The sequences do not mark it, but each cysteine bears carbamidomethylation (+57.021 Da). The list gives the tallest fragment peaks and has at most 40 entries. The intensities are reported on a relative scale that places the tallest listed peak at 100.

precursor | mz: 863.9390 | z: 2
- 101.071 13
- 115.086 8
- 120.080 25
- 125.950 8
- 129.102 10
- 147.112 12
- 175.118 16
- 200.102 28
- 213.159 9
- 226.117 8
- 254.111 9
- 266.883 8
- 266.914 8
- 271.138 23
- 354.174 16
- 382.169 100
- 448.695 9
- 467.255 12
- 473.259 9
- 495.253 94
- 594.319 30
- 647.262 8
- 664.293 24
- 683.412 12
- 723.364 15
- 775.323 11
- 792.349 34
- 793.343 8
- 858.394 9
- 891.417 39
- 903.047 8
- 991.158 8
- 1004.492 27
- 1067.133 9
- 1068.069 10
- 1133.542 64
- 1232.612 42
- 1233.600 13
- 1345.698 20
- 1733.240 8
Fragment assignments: 101.07: Imm-Q, 129.10: y1-H2O, 147.11: y1, 200.10: int(AQ), 213.16: int(LV), 226.12: a3, 254.11: b3, 271.14: int(AAQ), 354.17: a4, 382.17: b4, 467.26: a5, 495.25: b5, 594.32: b6, 647.26: y5-NH3, 664.29: y5, 723.36: b7, 775.32: y6-NH3, 792.35: y6, 891.42: y7, 1004.49: y8, 1133.54: y9, 1232.61: y10, 1345.70: y11
Candidates:
- [Gln->pyro-Glu]-QAAQLVELVQCDLEK (0.99)
Calculated mass: 1725.8607 Da
Error: +1.6 ppm
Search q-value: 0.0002
Measured neutral mass: 1725.863 Da
Residues whose order the peaks leave open: Q1-A3, C11-E14

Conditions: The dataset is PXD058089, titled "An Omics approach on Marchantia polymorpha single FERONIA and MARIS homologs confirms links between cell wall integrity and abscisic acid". The origin of the sample is Marchantia polymorpha. The sample: run type: fraction series; material: thallus with rhizoids; pooled conditions: Tak-1, Tak-2, Mpfer-1, Mpmri-1; extract: strong cation exchange fractionation; fraction: SCX fraction 6. Digestion: trypsin. For these measurements the instrument was Q Exactive Plus and fragmentation was done by HCD.